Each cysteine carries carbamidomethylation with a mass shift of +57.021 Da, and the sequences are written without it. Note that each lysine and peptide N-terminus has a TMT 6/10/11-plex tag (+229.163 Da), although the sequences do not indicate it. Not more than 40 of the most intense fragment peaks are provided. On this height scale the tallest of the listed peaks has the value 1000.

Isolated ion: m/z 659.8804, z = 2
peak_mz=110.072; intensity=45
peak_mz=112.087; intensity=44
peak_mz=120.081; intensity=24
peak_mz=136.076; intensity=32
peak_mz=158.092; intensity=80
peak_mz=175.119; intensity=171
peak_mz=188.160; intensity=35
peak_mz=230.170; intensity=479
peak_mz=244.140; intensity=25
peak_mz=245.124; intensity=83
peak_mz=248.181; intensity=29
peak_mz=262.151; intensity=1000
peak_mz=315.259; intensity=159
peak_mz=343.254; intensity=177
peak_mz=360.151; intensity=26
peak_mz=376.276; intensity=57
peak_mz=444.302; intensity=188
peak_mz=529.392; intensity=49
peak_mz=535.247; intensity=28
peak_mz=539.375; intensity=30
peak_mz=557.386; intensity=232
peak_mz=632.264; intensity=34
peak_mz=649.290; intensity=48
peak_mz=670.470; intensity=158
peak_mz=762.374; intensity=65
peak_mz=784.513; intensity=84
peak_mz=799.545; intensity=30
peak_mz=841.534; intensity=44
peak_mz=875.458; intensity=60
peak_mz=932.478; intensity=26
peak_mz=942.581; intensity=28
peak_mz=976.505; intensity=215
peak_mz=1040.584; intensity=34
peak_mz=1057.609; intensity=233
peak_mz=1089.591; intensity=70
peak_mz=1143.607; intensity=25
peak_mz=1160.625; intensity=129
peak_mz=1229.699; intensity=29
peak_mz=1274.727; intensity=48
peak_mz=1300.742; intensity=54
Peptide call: ITLLNGTDSR
How sure: 0.99
Formula: C53[13C]4H100N15[15N]O19; Calculated monoisotopic mass: 1317.7455 Da; Precursor mass error: +0.6 ppm; Matched intensity: 86%; Protein match: Uncharacterized hydrolase SAV2581 (SAV2581, Q99R57); Residues: 222-231; Species: Staphylococcus aureus; Residues whose order the peaks leave open: none
Marked peaks:
peak_mz=110.072; intensity=45; assignment=unknown
peak_mz=112.087; intensity=44; assignment=imm. R-NH3
peak_mz=120.081; intensity=24; assignment=unknown
peak_mz=136.076; intensity=32; assignment=unknown
peak_mz=158.092; intensity=80; assignment=y1-NH3
peak_mz=175.119; intensity=171; assignment=y1
peak_mz=188.160; intensity=35; assignment=unknown
peak_mz=230.170; intensity=479; assignment=tag ion
peak_mz=244.140; intensity=25; assignment=y2-H2O
peak_mz=245.124; intensity=83; assignment=y2-NH3
peak_mz=248.181; intensity=29; assignment=unknown
peak_mz=262.151; intensity=1000; assignment=y2
peak_mz=315.259; intensity=159; assignment=a1
peak_mz=343.254; intensity=177; assignment=b1
peak_mz=360.151; intensity=26; assignment=y3-NH3
peak_mz=376.276; intensity=57; assignment=unknown
peak_mz=444.302; intensity=188; assignment=b2
peak_mz=529.392; intensity=49; assignment=a3
peak_mz=535.247; intensity=28; assignment=y5
peak_mz=539.375; intensity=30; assignment=b3-H2O
peak_mz=557.386; intensity=232; assignment=b3
peak_mz=632.264; intensity=34; assignment=y6-NH3
peak_mz=649.290; intensity=48; assignment=y6
peak_mz=670.470; intensity=158; assignment=b4
peak_mz=762.374; intensity=65; assignment=y7
peak_mz=784.513; intensity=84; assignment=b5
peak_mz=799.545; intensity=30; assignment=unknown
peak_mz=841.534; intensity=44; assignment=b6
peak_mz=875.458; intensity=60; assignment=y8
peak_mz=932.478; intensity=26; assignment=unknown
peak_mz=942.581; intensity=28; assignment=b7
peak_mz=976.505; intensity=215; assignment=y9
peak_mz=1040.584; intensity=34; assignment=b8-NH3
peak_mz=1057.609; intensity=233; assignment=b8
peak_mz=1089.591; intensity=70; assignment=unknown
peak_mz=1143.607; intensity=25; assignment=unknown
peak_mz=1160.625; intensity=129; assignment=unknown
peak_mz=1229.699; intensity=29; assignment=unknown
peak_mz=1274.727; intensity=48; assignment=unknown
peak_mz=1300.742; intensity=54; assignment=unknown

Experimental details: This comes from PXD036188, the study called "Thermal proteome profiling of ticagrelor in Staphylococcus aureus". The sample was prepared from Staphylococcus aureus. Cells or lysate treated with ticagrelor doses, heated across a temperature range; soluble protein collected, processed by modified SP3, trypsin-digested, TMT-labelled, analysed by shotgun LC-MS/MS on a Q Exactive Orbitrap. Sample conditions: tmt mix: ticagrelor doses and temperatures (2D thermal proteome profiling). The digesting enzyme was trypsin. Mass spectrometer: Q Exactive.